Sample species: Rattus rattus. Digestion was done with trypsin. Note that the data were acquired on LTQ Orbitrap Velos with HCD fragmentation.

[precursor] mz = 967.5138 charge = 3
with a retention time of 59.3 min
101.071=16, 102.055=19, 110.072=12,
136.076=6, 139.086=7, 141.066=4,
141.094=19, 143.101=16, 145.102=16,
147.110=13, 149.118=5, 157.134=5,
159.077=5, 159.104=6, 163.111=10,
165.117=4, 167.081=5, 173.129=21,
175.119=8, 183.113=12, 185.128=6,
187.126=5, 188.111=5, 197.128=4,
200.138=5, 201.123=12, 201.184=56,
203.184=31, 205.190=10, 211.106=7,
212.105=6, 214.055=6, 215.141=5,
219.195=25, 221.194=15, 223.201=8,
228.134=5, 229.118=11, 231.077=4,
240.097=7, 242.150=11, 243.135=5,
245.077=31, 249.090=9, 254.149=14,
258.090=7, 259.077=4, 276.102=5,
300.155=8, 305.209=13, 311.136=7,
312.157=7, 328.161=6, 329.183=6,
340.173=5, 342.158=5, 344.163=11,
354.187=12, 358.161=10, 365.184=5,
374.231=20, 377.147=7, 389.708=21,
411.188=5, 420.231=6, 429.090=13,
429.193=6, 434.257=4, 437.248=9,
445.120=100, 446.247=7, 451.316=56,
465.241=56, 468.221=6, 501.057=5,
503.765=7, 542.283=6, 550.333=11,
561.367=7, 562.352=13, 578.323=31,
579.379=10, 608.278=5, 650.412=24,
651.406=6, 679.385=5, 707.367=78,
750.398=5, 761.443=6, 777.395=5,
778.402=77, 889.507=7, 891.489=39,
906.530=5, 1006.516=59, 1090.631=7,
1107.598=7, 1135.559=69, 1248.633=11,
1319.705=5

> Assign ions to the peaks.
y1 +K(itraq8) 451.316
y2 +Q 579.379
y3 +A 650.412
y5 +QQ 906.530
b1 +(itraq8)-C(cam) 465.241
b2 +I 578.323
b3 +E 707.367
b4 +A 778.402
b5 +L 891.489
b6 +D 1006.516
b7 +E 1135.559
b8 +L 1248.633
y2-H2O 561.367
y2-NH3 562.352
y4-NH3 761.443
y5-NH3 889.507
a1 437.248
a2 550.333
a3 679.385
internal-ALD 300.155
internal-QQA 328.161
internal-SLQ 329.183
internal-LDE 358.161
internal-TM(ox)Q 377.147
internal-EALD 429.193
imm(Q) 101.071
imm(E) 102.055
intact tag 305.209
y3+i 651.406

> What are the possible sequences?
* (itraq8)-C(cam)IEALDELASLQVTM(ox)QQAQK(itraq8) (near certain, 99%)

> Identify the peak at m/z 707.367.
m/z 707.367, ion b3, the first 3 residues (CIE), charge 1+.